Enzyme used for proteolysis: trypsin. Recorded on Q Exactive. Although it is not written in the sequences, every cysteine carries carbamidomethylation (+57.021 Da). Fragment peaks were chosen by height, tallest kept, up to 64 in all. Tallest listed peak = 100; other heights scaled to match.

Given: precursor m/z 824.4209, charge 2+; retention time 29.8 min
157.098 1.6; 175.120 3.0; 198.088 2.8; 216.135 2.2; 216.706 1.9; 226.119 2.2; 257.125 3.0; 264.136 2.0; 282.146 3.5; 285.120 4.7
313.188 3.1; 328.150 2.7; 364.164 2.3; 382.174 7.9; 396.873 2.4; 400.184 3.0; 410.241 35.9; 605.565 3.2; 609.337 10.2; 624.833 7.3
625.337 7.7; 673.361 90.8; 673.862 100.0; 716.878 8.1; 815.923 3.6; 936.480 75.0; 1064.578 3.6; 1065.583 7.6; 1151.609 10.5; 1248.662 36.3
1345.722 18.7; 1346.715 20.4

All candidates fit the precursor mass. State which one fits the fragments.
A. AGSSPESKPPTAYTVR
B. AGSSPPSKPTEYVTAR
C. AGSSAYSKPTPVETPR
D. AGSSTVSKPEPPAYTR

B, AGSSPPSKPTEYVTAR.

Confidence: 99%
Fragment ions: 175.120 [y1] | 198.088 [b3-18] | 216.135 [int(SK)] | 264.136 [int(SPP-18)] | 282.146 [int(SPP)] | 285.120 [b4-18] | 313.188 [int(PSK)] | 328.150 [int(PTE)] | 382.174 [b5-18] | 400.184 [b5] | 410.241 [int(PPSK)] | 609.337 [y5] | 624.833 [y11(2+)] | 625.337 [y11(2+) iso1] | 673.361 [y12(2+)] | 673.862 [y12(2+) iso1] | 716.878 [y13(2+)] | 936.480 [y8] | 1064.578 [y9] | 1151.609 [y10] | 1248.662 [y11] | 1345.722 [y12] | 1346.715 [y12 iso1]